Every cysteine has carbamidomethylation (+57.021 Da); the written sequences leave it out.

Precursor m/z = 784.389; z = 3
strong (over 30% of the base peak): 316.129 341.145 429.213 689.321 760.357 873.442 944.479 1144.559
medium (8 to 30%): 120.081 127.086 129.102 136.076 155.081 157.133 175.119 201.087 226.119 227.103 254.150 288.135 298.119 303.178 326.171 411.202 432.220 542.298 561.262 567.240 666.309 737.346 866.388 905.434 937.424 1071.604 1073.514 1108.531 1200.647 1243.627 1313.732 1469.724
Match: EWILPQDPEVAEAIAQEEQR, high
Mods: none
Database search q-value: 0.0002
Annotation:
175.119: y1
201.087: internal-AE
226.119: internal-PQ
227.103: internal-PE
288.135: a2
298.119: b2-H2O
303.178: y2
316.129: b2
326.171: internal-PEV
341.145: internal-PQD
411.202: b3-H2O
429.213: b3
432.220: y3
542.298: b4
561.262: y4
567.240: internal-PQDPE
666.309: internal-PQDPEV
689.321: y5
760.357: y6
873.442: y7
905.434: y16^2
944.479: y8
1073.514: y9
1108.531: b9
1144.559: y10
1243.627: y11
1469.724: y13

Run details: The digest was prepared with trypsin. Recorded with HCD fragmentation (instrument: Orbitrap Exploris 480).